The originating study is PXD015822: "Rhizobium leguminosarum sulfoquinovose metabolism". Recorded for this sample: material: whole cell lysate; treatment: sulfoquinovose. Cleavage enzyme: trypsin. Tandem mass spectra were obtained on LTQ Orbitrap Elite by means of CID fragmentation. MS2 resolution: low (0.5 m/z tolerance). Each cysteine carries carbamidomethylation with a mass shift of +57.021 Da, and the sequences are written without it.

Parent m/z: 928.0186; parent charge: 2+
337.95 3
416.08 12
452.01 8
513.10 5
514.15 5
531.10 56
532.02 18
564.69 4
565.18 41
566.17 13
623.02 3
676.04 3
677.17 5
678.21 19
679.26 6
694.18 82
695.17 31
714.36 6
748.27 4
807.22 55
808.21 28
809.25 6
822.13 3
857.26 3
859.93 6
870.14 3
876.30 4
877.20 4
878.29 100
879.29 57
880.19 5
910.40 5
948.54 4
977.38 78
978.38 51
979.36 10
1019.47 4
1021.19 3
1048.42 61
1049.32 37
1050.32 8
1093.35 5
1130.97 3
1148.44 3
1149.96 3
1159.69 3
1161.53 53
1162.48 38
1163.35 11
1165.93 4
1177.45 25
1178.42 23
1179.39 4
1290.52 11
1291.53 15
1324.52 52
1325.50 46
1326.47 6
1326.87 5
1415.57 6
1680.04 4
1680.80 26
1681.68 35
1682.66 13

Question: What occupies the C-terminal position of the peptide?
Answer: Arginine (R)

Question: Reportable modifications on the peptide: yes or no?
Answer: Yes, it is modified: cyclisation to pyroglutamate on the N-terminus.

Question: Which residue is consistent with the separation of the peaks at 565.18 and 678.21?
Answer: Peak-to-peak difference 113.03; matches leucine or isoleucine (L/I), residue mass 113.08.

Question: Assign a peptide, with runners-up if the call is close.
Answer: [Gln->pyro-Glu]-QLLNIIEAVALYDQIR
P(correct): 0.99

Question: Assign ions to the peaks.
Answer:
y3 +QIR: 416.08
y4 +D: 531.10
y5 +Y: 694.18
y6 +L: 807.22
y8 +VA: 977.38
y9 +A: 1048.42
y10 +E: 1177.45
y11 +I: 1290.52
b3 +[Gln->pyro-Glu]-QLL: 337.95
b4 +N: 452.01
b5 +I: 565.18
b6 +I: 678.21
b11: 1161.53
b12 +Y: 1324.52
b15 +DQI: 1680.80
y4-18: 513.10
y5-17: 677.17
y7 or b8: 878.29
y4+i: 532.02
b5+i: 566.17
b6+i: 679.26
y5+i: 695.17
y6+i: 808.21
y8+i: 978.38
y9+i: 1049.32
b11+i: 1162.48
y10+i: 1178.42
b12+i: 1325.50

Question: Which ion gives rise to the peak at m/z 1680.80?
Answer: m/z 1680.80, ion b15, the first 15 residues (QLLNIIEAVALYDQI), charge 1+.

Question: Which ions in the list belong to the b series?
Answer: b3, b4, b5, b6, b11, b12 and b15.

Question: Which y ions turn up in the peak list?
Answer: y3, y4, y5, y6, y8, y9, y10 and y11.

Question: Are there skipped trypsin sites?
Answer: There are none.